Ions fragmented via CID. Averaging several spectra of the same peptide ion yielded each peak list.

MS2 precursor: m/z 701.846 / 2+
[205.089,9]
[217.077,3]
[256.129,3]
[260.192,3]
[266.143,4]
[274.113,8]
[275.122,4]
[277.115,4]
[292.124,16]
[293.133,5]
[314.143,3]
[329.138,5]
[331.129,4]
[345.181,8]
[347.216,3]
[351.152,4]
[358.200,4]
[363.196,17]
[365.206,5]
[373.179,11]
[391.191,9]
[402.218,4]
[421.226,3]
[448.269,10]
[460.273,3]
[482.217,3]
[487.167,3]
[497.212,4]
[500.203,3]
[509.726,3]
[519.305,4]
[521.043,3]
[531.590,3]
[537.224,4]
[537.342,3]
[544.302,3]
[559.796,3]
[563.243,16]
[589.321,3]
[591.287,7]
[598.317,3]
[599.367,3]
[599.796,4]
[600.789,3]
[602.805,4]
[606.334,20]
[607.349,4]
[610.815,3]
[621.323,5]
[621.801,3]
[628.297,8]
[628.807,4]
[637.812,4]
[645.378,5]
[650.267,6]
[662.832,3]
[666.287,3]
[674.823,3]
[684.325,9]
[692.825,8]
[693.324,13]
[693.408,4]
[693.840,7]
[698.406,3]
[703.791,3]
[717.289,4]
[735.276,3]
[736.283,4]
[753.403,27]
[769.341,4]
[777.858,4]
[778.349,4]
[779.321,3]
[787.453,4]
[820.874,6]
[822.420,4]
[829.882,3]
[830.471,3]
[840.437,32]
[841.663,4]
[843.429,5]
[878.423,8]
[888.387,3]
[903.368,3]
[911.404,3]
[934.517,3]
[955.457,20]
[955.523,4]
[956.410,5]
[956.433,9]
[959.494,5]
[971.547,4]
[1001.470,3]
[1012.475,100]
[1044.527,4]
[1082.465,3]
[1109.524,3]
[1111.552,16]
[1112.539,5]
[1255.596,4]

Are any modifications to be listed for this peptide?
No reportable modification.

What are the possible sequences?
#1 FGSVGDSFSATSIK	99%

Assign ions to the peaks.
mz,ion
1012.475,y10
840.437,y8
753.403,y7
606.334,y6
955.457,y9
363.196,a4
292.124,b3
1111.552,y11
563.243,b6
693.324,parent-NH3^2
373.179,b4-H2O
448.269,y4
391.191,b4
274.113,b3-H2O
628.297,y13^2
692.825,parent-H2O^2
591.287,y12-NH3^2
650.267,b7
1112.539,y11 isotope
1255.596,y13
628.807,y13^2 isotope
822.420,y8-H2O
599.796,y12^2
519.305,y5
260.192,y2
779.321,b8-H2O
347.216,y3